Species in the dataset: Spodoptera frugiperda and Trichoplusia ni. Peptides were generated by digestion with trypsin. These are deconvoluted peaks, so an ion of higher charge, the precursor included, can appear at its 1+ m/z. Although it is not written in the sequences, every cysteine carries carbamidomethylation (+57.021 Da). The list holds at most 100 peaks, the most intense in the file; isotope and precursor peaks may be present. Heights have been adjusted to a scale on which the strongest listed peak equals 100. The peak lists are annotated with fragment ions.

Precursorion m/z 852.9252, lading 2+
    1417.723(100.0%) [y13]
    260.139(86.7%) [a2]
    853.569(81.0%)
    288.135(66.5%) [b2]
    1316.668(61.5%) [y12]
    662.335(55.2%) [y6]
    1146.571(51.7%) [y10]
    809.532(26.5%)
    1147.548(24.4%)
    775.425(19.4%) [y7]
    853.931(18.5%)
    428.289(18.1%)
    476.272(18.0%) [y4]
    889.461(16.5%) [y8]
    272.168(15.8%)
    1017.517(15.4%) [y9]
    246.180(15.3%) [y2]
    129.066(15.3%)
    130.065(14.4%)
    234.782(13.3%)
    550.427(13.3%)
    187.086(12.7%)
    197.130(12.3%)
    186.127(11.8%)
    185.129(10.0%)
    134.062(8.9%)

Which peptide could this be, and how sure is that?
1) TWTGLEQNLGETEVK (prob. 0.99)

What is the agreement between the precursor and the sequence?
m/z (calc) = 852.9256; error = -0.5 ppm.

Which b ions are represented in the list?
b2.

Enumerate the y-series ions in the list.
y2, y4, y6, y7, y8, y9, y10, y12 and y13.

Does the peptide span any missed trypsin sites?
Count: 0.